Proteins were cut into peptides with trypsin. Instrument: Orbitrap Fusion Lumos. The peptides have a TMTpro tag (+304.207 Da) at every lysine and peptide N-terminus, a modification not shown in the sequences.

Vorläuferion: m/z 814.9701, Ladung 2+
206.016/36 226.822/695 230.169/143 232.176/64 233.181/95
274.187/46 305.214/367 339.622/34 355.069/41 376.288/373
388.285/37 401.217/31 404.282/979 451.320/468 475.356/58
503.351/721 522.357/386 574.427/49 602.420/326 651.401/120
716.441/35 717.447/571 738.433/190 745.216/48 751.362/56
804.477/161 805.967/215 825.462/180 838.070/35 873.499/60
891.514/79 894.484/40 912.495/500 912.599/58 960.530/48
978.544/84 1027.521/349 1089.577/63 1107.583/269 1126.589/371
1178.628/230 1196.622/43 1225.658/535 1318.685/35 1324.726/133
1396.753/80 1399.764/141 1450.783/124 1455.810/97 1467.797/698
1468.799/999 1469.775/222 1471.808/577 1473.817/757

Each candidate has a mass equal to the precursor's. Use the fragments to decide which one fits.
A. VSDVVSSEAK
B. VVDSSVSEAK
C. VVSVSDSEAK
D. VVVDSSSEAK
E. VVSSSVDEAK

D, peptide VVVDSSSEAK. Ion types: b and y; matched: 12 for A, 12 for B, 12 for C, 18 for D and 10 for E.

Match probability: 99%
Peak annotations: 305.214 whole tag, 376.288 a1, 404.282 b1, 451.320 y1, 475.356 a2, 503.351 b2, 522.357 y2, 574.427 a3, 602.420 b3, 651.401 y3, 717.447 b4, 738.433 y4, 804.477 b5, 805.967 p-H2O^2, 825.462 y5, 873.499 b6-H2O, 891.514 b6, 894.484 y6-H2O, 912.495 y6, 960.530 b7-H2O, 978.544 b7, 1027.521 y7, 1089.577 b8-H2O, 1107.583 b8, 1126.589 y8, 1178.628 b9, 1225.658 y9